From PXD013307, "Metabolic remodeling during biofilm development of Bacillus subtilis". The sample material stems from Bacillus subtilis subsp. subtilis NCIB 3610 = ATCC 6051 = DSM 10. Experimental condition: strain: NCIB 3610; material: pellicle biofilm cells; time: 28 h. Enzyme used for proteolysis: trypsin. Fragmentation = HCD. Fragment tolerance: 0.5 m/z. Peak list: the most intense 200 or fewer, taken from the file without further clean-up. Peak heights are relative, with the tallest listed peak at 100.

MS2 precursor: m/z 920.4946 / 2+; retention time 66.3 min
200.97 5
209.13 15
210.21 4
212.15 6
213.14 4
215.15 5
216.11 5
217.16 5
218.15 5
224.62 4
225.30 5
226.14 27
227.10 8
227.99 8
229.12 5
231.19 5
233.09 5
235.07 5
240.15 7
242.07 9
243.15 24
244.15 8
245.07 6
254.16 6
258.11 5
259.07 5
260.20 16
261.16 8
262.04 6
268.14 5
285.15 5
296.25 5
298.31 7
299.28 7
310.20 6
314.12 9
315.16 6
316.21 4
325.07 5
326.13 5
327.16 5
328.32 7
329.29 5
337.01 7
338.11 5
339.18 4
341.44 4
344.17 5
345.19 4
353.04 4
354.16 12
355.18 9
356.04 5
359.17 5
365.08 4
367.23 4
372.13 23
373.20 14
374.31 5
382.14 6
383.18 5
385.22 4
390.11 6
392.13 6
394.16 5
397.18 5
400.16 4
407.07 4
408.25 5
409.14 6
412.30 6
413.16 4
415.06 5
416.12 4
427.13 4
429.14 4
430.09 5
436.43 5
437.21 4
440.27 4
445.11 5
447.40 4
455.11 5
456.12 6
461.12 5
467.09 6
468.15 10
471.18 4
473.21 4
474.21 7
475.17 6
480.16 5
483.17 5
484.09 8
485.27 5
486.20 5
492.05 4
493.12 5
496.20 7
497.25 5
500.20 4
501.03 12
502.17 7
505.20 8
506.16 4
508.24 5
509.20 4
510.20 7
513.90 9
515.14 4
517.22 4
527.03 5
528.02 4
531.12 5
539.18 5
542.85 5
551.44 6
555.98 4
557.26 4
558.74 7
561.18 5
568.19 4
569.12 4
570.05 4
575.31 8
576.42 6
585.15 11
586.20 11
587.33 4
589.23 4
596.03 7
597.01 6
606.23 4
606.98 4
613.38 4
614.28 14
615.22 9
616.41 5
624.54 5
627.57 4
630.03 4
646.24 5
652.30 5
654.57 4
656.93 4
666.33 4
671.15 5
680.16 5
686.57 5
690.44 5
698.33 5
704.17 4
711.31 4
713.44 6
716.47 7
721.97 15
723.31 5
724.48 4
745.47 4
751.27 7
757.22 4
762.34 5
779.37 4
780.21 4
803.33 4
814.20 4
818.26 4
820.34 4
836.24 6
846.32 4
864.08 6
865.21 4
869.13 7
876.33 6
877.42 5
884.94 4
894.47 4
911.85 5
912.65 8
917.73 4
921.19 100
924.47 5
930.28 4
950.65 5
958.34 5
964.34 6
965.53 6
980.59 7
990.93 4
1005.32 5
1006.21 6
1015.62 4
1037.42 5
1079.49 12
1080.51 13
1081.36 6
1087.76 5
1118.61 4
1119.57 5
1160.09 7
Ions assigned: 260.20: y2 +LK; 474.21: y4 +TL; 575.31: y5 +T; 1079.49: y9; 243.15: b2 +NK; 372.13: b3 +E; 501.03: b4 +E; 614.28: b5 +L; 876.33: b7 +FD; 1005.32: b8 +E; 242.07: y2-H2O; 226.14: b2-NH3; 354.16: b3-H2O; 483.17: b4-H2O; 484.09: b4-NH3; 344.17: a3; 473.21: a4
Possible peptides:
#1 NKEELFDEIFTTLLK, 99%
PTMs: none | Molecular formula: C85H134N18O27 | Theoretical neutral mass: 1838.9666 Da | Intensity explained: 15% | Backbone bonds with an ion: 10 of 14 | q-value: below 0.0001 | Protein: Uncharacterized HTH-type transcriptional regulator YhgD (yhgD, P32398) | Taxon: Bacillus subtilis | Precursor neutral mass: 1838.975 Da | Residues the ladder does not order: N1-K2, I9-F10, T12-L13, L14-K15